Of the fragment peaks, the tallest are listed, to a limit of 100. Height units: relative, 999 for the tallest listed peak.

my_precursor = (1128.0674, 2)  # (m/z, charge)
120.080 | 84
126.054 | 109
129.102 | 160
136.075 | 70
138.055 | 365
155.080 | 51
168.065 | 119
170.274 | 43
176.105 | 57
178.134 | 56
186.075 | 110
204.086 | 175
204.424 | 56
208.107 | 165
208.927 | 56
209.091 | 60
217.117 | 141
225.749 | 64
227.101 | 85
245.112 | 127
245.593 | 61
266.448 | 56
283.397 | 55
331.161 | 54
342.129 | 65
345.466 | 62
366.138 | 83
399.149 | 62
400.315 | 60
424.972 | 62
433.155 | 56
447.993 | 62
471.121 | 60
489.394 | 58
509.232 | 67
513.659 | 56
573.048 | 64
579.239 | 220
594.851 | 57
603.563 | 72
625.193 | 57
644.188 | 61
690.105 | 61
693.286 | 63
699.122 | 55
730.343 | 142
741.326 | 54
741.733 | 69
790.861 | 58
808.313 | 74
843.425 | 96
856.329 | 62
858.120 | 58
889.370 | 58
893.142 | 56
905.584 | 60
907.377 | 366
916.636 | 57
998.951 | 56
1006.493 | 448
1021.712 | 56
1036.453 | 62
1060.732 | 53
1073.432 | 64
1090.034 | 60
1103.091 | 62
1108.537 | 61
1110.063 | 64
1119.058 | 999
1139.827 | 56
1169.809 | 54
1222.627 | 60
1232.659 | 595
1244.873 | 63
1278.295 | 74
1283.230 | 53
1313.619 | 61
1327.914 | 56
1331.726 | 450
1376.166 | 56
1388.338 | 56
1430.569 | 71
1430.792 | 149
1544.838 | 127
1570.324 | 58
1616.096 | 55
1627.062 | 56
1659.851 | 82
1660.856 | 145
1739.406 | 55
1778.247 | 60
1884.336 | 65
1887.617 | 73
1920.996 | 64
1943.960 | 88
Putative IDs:
* QPSGPEDNVVIIYLSRAGNPE: 90%
Modified residues: none | Theoretical neutral mass: 2254.1230 Da | Matched intensity: 47% | Cleavages seen: 9 of 20 | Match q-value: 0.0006 | Measured neutral mass: 2254.120 Da
Matched peaks: 245.11 y2; 730.34 y7; 843.43 y8; 1006.49 y9; 1232.66 y11; 1331.73 y12; 1430.79 y13; 1544.84 y14; 1659.85 y15; 227.10 y2-H2O; 342.13 y3-NH3; 399.15 y4-NH3; 208.11 b2-H2O; 209.09 b2-NH3; 579.24 b6-NH3; 693.29 b7-H2O; 808.31 b8-NH3; 907.38 b9-NH3; 1119.06 p-H2O^2+; 155.08 internal GP; 136.08 imm. Y; 1660.86 y15 isotope

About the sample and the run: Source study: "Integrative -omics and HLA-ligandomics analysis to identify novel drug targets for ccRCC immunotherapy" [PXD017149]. Origin (species): Homo sapiens. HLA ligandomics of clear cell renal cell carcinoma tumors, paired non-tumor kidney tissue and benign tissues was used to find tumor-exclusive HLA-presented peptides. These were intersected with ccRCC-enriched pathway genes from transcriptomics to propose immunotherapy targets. Experimental condition: material: tumor tissue; clinical group: clear cell renal cell carcinoma; extract: HLA class II peptides (Tü39 and L243 immunoprecipitation). Take into account that no protease digestion was applied to these peptides. Fragmentation was carried out by HCD, with LTQ Orbitrap as the instrument.